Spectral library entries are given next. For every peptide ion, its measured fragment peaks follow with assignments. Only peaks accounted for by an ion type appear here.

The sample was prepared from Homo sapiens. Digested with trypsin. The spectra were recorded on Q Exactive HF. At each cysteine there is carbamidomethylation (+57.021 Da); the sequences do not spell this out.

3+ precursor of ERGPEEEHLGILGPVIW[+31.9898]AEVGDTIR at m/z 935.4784
(341.146 20) = b6-NH3 2+
(389.251 19) = y3
(482.709 33) = b8 2+
(539.252 20) = b9 2+
(567.763 100) = b10 2+
(624.304 55) = b11 2+
(660.363 21) = y6
(680.847 37) = b12 2+
(709.359 34) = b13 2+
(789.412 29) = y7
(807.421 30) = b15 2+
(827.349 25) = b7
(860.448 87) = y8
(964.406 17) = b8
(1060.504 43) = y9-H2O
(1078.512 16) = y9
(1173.601 18) = y10-H2O
(1247.599 21) = b11
(1360.691 19) = b12
(1369.702 32) = y12-H2O
(1417.710 26) = b13
(1426.738 40) = y13-H2O
(1444.745 19) = y13
(1539.811 17) = y14-H2O
ID confidence: highly likely, 90%